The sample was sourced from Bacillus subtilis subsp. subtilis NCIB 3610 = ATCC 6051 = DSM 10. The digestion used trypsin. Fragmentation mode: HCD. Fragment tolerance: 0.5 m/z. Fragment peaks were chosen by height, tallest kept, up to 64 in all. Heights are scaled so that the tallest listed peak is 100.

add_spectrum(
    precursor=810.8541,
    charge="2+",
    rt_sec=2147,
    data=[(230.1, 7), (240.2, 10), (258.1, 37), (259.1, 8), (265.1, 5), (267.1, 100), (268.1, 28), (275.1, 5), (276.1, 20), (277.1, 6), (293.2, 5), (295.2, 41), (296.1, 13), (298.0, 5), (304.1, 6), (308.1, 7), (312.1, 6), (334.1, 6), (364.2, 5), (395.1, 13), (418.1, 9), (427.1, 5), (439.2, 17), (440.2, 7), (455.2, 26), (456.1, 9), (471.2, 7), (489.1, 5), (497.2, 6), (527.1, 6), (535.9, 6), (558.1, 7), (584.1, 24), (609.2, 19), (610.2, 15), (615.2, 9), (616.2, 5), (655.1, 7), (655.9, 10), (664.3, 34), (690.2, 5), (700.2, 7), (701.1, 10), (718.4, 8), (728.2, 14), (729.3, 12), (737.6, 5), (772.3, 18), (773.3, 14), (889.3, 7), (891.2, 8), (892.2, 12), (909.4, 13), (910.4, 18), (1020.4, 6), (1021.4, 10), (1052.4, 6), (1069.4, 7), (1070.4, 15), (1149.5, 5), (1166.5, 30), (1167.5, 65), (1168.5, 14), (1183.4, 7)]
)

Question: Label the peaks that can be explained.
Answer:
y2 +EK: 276.1
y3 +Y: 439.2
y5 +GL: 609.2
y6 +Y: 772.3
y7 +H: 909.4
y9 +PC(cam): 1166.5
y9++: 584.1
b2 +FF: 295.2
b3 +C(cam): 455.2
y2-H2O: 258.1
y9-NH3: 1149.5
y11-H2O++: 728.2
a2: 267.1
a3: 427.1
y3 iso1: 440.2
b3 iso1: 456.1

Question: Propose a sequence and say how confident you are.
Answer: FFC(cam)PC(cam)HYGLYEK (prob. 99%)

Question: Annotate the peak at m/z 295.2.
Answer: The ion at m/z 295.2 is b2, corresponding to the first 2 residues (FF), charge 1+.

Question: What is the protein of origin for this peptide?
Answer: Menaquinol:cytochrome c reductase iron-sulfur subunit (qcrA, P46911), residues 119 to 130.

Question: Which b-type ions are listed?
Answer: b2 and b3.